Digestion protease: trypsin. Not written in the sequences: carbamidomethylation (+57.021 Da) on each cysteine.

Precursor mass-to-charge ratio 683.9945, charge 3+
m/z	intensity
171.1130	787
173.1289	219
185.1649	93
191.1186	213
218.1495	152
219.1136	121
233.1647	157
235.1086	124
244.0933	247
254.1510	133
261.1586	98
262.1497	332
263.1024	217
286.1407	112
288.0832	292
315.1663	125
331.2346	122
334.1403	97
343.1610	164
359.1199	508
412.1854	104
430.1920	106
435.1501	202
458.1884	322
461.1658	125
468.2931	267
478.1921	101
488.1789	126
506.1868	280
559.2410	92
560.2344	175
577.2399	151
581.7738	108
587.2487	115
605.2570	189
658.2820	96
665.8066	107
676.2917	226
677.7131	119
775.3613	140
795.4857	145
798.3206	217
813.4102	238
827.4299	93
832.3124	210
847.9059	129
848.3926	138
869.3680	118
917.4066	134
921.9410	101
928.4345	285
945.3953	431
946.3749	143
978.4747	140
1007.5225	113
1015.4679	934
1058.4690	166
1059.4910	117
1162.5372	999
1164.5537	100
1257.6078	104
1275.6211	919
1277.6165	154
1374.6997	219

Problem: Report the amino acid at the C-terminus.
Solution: That is lysine (K).

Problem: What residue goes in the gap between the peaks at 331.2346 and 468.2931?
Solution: The gap amounts to 137.0585; the matching residue is histidine (H) at residue mass 137.0589.

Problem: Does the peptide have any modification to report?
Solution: No, nothing to report.

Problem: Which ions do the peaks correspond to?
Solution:
ion	m/z
y2	218.1495
y3	331.2346
y4	468.2931
y7	813.4102
y8	928.4345
y9	1015.4679
y10	1162.5372
y10 2+	581.7738
y11	1275.6211
y12	1374.6997
b2	171.1130
b6	605.2570
b7	676.2917
b8	775.3613
y11-H2O	1257.6078
b6-H2O	587.2487
b7-H2O	658.2820
int. AF-CO	191.1186
int. AF	219.1136
int. LF-CO	233.1647
int. FS	235.1086
int. GDA	244.0933
int. LF	261.1586
int. FD	263.1024
int. DAV	286.1407
int. DGD	288.0832
int. AFD	334.1403
int. GDAV	343.1610
int. DGDA	359.1199
int. FDGD	435.1501

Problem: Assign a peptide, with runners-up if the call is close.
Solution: VAFDGDAVLFSDESEHIAK (very high, 99%)